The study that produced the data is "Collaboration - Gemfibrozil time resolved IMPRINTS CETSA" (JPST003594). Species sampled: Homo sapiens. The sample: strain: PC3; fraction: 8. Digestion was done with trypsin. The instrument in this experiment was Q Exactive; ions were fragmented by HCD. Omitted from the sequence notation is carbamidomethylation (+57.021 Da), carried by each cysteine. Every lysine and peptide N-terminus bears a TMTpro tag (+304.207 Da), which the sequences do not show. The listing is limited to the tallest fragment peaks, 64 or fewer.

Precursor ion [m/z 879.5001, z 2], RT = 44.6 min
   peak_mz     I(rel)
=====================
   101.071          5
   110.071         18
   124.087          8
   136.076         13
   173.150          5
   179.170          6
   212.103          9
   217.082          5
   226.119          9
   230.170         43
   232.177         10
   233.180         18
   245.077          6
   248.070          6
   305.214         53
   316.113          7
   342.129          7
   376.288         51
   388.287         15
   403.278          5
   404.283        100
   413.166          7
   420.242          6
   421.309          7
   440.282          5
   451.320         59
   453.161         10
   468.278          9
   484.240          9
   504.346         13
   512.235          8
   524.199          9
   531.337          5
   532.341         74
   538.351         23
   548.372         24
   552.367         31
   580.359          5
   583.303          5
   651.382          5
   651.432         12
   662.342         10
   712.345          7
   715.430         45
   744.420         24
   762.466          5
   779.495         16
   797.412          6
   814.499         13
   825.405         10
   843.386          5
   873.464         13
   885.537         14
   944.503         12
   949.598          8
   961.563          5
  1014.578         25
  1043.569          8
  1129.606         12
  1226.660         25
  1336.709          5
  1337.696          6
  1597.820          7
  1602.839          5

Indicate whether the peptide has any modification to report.
Yes, the peptide is modified: deamidation on N4.

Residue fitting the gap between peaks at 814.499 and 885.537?
The peaks are 71.038 apart, matching alanine (A) with residue mass 71.037.

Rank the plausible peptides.
* VQPN[+0.9840]EAVYTK (0.99)

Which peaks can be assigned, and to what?
imm(Q)	101.071
imm(Y)	136.076
internal N[+0.9840]E-CO	217.082
internal QP	226.119
internal N[+0.9840]E	245.077
tag ion	305.214
internal N[+0.9840]EA	316.113
internal PN[+0.9840]E	342.129
a1	376.288
b1	404.283
internal PN[+0.9840]EA	413.166
y1	451.320
a2	504.346
internal PN[+0.9840]EAV	512.235
b2	532.341
y2	552.367
y3	715.430
b4	744.420
y4	814.499
b5	873.464
y5	885.537
b6	944.503
y6	1014.578
b7	1043.569
y7	1129.606
y8	1226.660
y9-H2O	1336.709
y9-NH3	1337.696

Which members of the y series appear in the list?
y1, y2, y3, y4, y5, y6, y7 and y8.